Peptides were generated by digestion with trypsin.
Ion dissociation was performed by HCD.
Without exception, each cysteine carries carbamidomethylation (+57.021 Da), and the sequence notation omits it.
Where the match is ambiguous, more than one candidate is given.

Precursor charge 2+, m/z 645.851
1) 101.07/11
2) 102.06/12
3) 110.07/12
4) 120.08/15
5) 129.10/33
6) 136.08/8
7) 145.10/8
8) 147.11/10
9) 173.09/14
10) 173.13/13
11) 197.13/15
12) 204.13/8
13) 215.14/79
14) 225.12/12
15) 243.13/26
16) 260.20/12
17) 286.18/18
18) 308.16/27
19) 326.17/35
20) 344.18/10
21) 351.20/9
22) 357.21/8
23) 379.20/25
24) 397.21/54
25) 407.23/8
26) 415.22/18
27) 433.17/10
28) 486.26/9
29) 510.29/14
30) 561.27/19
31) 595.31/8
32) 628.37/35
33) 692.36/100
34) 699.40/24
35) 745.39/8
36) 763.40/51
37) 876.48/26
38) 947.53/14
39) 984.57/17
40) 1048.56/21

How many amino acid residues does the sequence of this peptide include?
12 residues in total.

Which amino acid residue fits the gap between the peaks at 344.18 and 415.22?
Spacing 71.04 -> alanine (A), residue mass 71.04.

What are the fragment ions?
102.06: a1; 145.10: int. TA-CO; 173.09: int. TA; 215.14: a2; 225.12: b2-H2O; 243.13: b2; 260.20: y2; 286.18: int. ITA; 326.17: b3-H2O; 344.18: b3; 357.21: int. TALA; 397.21: b4-H2O; 407.23: y3; 415.22: b4; 433.17: int. PSTM(+15.99); 510.29: b5-H2O; 561.27: int. PSTM(+15.99)K; 595.31: y5; 628.37: y6-CH4SO; 692.36: y6; 699.40: y7-CH4SO; 745.39: y7-H2O; 763.40: y7; 876.48: y8; 947.53: y9; 984.57: y10-CH4SO; 1048.56: y10

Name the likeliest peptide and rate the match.
EITALAPSTM(+15.99)KI
Certainty: confident, 99%

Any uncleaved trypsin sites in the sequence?
The enzyme failed to cut after K11, giving a count of 1.

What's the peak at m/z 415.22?
The annotation at m/z 415.22 is b4, which stands for the first 4 residues (EITA), charge 1+.